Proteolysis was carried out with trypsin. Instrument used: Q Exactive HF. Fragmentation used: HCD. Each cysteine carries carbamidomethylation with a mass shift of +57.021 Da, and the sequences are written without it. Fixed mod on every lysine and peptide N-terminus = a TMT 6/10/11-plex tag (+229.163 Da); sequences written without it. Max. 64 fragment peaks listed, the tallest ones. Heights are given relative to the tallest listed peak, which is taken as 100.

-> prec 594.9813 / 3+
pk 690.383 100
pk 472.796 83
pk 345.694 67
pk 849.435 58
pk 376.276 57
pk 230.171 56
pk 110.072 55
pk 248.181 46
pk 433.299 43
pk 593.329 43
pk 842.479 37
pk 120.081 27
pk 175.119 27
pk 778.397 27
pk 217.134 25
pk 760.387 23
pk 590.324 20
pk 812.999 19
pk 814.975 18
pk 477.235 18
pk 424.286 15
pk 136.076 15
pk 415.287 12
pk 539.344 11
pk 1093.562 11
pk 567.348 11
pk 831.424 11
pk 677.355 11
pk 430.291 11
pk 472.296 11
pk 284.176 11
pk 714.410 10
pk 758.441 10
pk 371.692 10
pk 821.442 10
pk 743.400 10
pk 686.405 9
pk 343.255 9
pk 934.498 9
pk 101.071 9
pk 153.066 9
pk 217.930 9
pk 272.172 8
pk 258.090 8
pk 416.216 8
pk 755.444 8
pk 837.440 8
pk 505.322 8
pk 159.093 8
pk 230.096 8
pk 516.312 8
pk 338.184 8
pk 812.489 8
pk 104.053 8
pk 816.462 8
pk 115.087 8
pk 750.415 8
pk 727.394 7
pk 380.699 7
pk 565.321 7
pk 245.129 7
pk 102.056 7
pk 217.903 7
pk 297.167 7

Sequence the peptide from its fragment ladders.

The precursor at m/z 594.9813, charge 3+, has a neutral mass of 1781.922 Da.

The y ions, taken from the C-terminus, build up from water plus a proton (19.018):
y1 376.276: +357.258 = K(+229.16)
y2 433.299: +57.023 = G
y3 593.329: +160.030 = C(+57.02)
y4 690.383: +97.054 = P
y5 837.440: +147.057 = F
y6 934.498: +97.058 = P
What remains between the final y ion and the whole peptide (MH+)? 848.43 = residues left unassigned

b-ion ladder, read starting at the N-terminus, from a single proton (1.007):
b2 477.235: +476.228 = a mass that would fit C(+57.02) + S, after taking off the terminal +229.16
b3 590.324: +113.089 = L/I
b4 677.355: +87.031 = S
b5 778.397: +101.042 = T
b6 849.435: +71.038 = A
b8 1093.562: +244.127 = a mass that would fit F + P, or L/I + M

So far the sequence reads [476.228]LSTAPFPCGK, with masses in place of the unread parts. Read L as L or I.

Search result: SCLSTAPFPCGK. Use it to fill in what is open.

476.228 Da is [TMT6plex]-SC[Carbamidomethyl], whose residues add up to 476.226.
The whole peptide comes to 1781.921 Da, against 1781.922 measured.

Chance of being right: 99%
Peaks accounted for: 120.081 is imm. F, 217.134 is int PF-CO, 230.096 is int PC-CO, 230.171 is intact tag, 245.129 is int PF, 258.090 is int PC, 297.167 is y3²⁺, 345.694 is y4²⁺, 376.276 is y1, 415.287 is y2-H2O, 433.299 is y2, 477.235 is b2, 590.324 is b3, 593.329 is y3, 677.355 is b4, 690.383 is y4, 760.387 is b5-H2O, 778.397 is b5, 821.442 is a6, 831.424 is b6-H2O, 837.440 is y5, 849.435 is b6, 934.498 is y6, 1093.562 is b8